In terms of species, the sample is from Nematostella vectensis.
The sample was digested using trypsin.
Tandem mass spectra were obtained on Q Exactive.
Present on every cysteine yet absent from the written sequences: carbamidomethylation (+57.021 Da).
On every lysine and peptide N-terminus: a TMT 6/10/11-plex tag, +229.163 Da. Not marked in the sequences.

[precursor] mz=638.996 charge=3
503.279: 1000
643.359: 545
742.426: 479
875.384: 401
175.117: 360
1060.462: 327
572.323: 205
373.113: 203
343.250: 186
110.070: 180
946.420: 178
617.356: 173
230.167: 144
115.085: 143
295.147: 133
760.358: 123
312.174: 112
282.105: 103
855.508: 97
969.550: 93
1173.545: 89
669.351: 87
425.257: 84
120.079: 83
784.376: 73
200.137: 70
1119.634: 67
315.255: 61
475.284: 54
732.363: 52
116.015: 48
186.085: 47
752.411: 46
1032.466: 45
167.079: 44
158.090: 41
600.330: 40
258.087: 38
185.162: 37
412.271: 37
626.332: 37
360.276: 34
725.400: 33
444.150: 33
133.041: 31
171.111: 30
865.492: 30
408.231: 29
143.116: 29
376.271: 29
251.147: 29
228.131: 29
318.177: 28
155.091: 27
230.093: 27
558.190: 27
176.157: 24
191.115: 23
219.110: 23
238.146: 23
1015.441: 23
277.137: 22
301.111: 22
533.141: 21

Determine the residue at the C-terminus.
That is arginine (R).

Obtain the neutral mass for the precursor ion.
Evaluating 3 × (m/z − 1.00728) gives 1913.966 Da.

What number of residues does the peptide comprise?
14 residues long.

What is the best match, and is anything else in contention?
1) ICPCDANIVAFIHR (99%)

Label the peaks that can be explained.
b2 at 503.279, y5 at 643.359, y6 at 742.426, b5 at 875.384, y1 at 175.117, b7 at 1060.462, y4 at 572.323, int. PCD at 373.113, b1 at 343.250, H immonium at 110.070, b6 at 946.420, intact tag at 230.167, y2-NH3 at 295.147, b4 at 760.358, y2 at 312.174, y7 at 855.508, y8 at 969.550, b8 at 1173.545, y3 at 425.257, F immonium at 120.079, int. NI-CO at 200.137, a1 at 315.255, a2 at 475.284, a4 at 732.363, int. AN at 186.085, a7 at 1032.466, y1-NH3 at 158.090, b3 at 600.330, int. CP at 258.087, y5-NH3 at 626.332, y6-NH3 at 725.400, int. PCDA at 444.150, C(cam) immonium at 133.041, int. VA at 171.111, y3-NH3 at 408.231, int. VA-CO at 143.116, int. IH at 251.147, int. NI at 228.131, int. VAF at 318.177, int. CP-CO at 230.093, int. PCDAN at 558.190, int. AF-CO at 191.115, int. AF at 219.110, int. DAN at 301.111, int. CPCD at 533.141

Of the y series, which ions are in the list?
y1, y2, y3, y4, y5, y6, y7 and y8.

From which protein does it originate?
Dipeptidyl peptidase 9 (NEMVEDRAFT_v1g161332, A7RPQ4), residues 178 to 191.

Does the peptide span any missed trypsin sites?
No, none.

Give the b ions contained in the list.
b1, b2, b3, b4, b5, b6, b7 and b8.